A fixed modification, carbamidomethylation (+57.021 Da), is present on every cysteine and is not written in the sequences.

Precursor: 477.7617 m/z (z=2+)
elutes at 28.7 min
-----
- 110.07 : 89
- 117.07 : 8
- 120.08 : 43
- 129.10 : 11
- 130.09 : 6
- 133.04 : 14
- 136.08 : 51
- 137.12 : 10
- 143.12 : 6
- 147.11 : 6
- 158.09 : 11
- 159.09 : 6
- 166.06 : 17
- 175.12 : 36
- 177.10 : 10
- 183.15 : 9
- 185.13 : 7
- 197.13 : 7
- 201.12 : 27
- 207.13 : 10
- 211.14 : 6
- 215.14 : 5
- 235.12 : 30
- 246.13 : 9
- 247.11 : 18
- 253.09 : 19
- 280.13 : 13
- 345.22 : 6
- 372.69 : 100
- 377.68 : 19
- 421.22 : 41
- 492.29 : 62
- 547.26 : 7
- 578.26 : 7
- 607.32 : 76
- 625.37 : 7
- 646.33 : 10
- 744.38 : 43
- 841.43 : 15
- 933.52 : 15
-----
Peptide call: IPHDFGLR
Certainty: 99%
Mods: none
Theoretical neutral mass: 953.5083 Da
Bonds covered: 6 of 7
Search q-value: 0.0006
Taxon: Homo sapiens
Measured neutral mass: 953.509 Da
Order not shown by the fragments: G6-L7
Fragment matches: 372.69 y6++; 110.07 immonium H; 607.32 y5; 492.29 y4; 744.38 y6; 120.08 immonium F; 421.22 y7++; 175.12 y1; 235.12 internal-PH; 253.09 internal-HD; 841.43 y7; 158.09 y1-NH3; 207.13 internal-PH-CO; 183.15 a2; 345.22 y3; 211.14 b2

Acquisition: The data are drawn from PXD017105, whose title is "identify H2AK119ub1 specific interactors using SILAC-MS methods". The sample under study is from Homo sapiens. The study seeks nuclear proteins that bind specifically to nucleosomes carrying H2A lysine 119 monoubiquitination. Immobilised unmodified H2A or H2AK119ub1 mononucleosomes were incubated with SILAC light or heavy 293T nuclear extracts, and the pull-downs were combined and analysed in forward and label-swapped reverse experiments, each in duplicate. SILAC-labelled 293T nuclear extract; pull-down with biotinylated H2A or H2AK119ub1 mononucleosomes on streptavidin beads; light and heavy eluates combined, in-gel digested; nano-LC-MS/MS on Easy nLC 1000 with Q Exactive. Sample details: strain: HEK293T; material: nuclear extract pull-down; extract: mononucleosome pull-down, in-gel digest; bait: H2AK119ub1 mononucleosome and unmodified H2A mononucleosome mixed. The enzyme used for digestion was trypsin. Fragment spectra were generated by HCD and measured on Q Exactive.